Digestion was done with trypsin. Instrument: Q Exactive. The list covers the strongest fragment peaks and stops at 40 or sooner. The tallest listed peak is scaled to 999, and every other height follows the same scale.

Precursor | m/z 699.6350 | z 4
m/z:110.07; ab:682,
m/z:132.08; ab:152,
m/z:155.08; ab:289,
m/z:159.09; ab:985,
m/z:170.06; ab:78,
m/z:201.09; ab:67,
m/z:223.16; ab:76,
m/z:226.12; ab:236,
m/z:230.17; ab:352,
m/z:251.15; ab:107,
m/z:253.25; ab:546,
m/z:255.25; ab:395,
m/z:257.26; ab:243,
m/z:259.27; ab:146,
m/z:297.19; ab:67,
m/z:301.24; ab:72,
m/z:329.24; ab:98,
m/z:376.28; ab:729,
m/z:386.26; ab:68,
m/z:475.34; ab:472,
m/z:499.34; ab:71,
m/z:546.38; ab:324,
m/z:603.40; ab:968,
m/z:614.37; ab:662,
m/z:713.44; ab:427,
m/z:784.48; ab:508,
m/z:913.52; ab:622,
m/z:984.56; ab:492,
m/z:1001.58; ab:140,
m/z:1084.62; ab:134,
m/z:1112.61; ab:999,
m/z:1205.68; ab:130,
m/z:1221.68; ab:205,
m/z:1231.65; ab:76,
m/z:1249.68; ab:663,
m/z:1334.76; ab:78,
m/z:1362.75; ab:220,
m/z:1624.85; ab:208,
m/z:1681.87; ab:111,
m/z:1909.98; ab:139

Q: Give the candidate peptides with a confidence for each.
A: [TMT6plex]-VGLDVAEAQHLFDGLDWPGAVK[TMT6plex], confident, 99%

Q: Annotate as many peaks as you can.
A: 110.07 immonium H, 155.08 int. PG, 159.09 immonium W, 201.09 int. AE, 223.16 int. HL-CO, 226.12 int. PGA, 230.17 intact tag, 251.15 int. HL, 301.24 a1, 329.24 b1, 376.28 y1, 386.26 b2, 475.34 y2, 499.34 b3, 546.38 y3, 603.40 y4, 614.37 b4, 713.44 b5, 784.48 b6, 913.52 b7, 984.56 b8, 1084.62 a9, 1112.61 b9, 1221.68 a10, 1249.68 b10, 1334.76 a11, 1362.75 b11, 1624.85 b13, 1681.87 b14, 1909.98 b16

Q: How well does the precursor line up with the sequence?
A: The calculated m/z comes out at 699.6338, for an error of +1.8 ppm.

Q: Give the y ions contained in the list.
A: y1, y2, y3 and y4.

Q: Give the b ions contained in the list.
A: b1, b2, b3, b4, b5, b6, b7, b8, b9, b10, b11, b13, b14 and b16.